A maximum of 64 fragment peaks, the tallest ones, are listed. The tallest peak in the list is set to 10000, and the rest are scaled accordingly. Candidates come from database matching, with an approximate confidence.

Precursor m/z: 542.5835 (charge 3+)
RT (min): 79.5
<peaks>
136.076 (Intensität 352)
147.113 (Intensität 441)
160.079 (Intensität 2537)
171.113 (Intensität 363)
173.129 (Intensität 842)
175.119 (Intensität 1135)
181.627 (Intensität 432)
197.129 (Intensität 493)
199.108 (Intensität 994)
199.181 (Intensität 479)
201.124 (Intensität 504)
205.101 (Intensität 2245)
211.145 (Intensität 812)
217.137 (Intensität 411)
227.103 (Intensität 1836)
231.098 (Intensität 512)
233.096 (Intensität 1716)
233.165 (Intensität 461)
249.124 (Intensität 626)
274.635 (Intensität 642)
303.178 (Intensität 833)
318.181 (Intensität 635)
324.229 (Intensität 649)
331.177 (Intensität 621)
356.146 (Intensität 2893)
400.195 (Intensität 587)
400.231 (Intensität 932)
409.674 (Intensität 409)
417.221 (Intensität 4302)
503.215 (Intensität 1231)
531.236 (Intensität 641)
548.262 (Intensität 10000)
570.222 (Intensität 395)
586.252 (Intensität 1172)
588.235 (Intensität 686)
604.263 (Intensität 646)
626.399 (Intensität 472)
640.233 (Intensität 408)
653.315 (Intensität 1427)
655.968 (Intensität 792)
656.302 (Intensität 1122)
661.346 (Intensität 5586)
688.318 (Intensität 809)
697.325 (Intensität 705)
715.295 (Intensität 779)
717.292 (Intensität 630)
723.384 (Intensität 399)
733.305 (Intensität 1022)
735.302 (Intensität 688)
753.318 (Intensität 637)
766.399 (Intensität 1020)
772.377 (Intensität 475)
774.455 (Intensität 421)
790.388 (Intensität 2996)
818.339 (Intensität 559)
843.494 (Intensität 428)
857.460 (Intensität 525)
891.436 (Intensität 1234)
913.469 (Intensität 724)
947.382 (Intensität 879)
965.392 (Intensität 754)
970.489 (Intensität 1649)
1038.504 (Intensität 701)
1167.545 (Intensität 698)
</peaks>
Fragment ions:
* 171.113 = int(TP-CO)
* 175.119 = y1
* 199.108 = int(TP)
* 205.101 = a2
* 227.103 = int(PE)
* 231.098 = int(TE)
* 233.096 = b2
* 249.124 = int(FT)
* 274.635 = y4^2
* 303.178 = y2
* 331.177 = y5^2
* 356.146 = int(PEE)
* 400.195 = y3-NH3
* 417.221 = y3
* 503.215 = int(PEEF)
* 531.236 = y4-NH3
* 548.262 = y4
* 570.222 = b5-H2O
* 588.235 = b5
* 604.263 = int(PEEFT)
* 661.346 = y5
* 688.318 = y11-H2O^2
* 697.325 = y11^2
* 717.292 = b6-H2O
* 733.305 = int(PEEFTE)
* 735.302 = b6
* 772.377 = y6-H2O
* 790.388 = y6
* 818.339 = b7-H2O
* 891.436 = y7
* 947.382 = b8-H2O
* 965.392 = b8
* 1038.504 = y8
* 1167.545 = y9
Likeliest peptide: MTPEEFTEIMNQR
Est. probability: 0.99
Modified residues: none
Elemental formula: C68H108N18O24S2
Monoisotopic mass: 1624.7225 Da
Mass error: +3.8 ppm
Backbone bonds with an ion: 10 of 12
Precursor neutral mass: 1624.729 Da
Order taken from the database: M1-T2, P3-E4

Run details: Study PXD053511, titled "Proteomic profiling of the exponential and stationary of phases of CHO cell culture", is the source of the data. The material is from Cricetulus griseus. A non-antibody-producing CHO-K1GS cell line was grown in shake flasks to compare the proteome of exponential and stationary growth phases. Cells were harvested at 96 h (exponential, n = 4 flasks) and at 168 h (stationary, n = 4 flasks) after seeding. Recorded for this sample: strain: CHO-K1GS (non-antibody producing); material: cell pellet; medium: CD FortiCHO with 4 mM L-glutamine; treatment: cycloheximide before harvest; dose: 100 µg/ml for 5 min; time: 96 h (exponential phase). enzyme=trypsin. Instrument used: Orbitrap Eclipse. Fragmentation used: HCD.